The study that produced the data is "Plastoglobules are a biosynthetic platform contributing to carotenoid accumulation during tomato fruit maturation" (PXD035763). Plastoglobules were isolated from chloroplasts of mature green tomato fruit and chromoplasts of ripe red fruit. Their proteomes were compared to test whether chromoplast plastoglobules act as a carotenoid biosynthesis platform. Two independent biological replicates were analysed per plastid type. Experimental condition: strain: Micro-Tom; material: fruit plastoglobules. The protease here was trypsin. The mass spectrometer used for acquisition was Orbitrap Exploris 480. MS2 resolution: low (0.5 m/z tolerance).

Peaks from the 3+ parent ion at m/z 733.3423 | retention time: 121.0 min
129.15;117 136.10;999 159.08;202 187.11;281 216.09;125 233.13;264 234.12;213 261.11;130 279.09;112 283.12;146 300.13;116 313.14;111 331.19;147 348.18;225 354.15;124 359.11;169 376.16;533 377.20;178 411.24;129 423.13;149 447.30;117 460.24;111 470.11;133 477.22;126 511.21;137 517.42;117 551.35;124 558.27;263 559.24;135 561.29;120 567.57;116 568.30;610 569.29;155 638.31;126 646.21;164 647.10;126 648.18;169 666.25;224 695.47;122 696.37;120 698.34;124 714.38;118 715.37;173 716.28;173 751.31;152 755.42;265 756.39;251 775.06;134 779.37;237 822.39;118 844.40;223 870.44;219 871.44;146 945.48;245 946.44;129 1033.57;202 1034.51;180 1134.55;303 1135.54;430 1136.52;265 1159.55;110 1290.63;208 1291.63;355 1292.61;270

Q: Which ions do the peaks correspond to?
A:
immonium Y	136.10
immonium W	159.08
y2-H2O	216.09
y2	234.12
y3-NH3	331.19
y3	348.18
b4	423.13
y4	511.21
y5	568.30
y5 M+1	569.29
b6-H2O	648.18
b6	666.25
a7	751.31
b7	779.37
y7	844.40
y8	945.48
y8 M+1	946.44
y10	1159.55

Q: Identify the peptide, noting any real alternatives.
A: SGYDGWIPYDVTIYGYNSK 0.99

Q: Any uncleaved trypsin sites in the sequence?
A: Zero.

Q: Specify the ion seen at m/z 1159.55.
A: The ion y10 gives the peak at m/z 1159.55; it corresponds to the last 10 residues (DVTIYGYNSK), charge 1+.

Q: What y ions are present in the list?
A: y2, y3, y4, y5, y7, y8 and y10.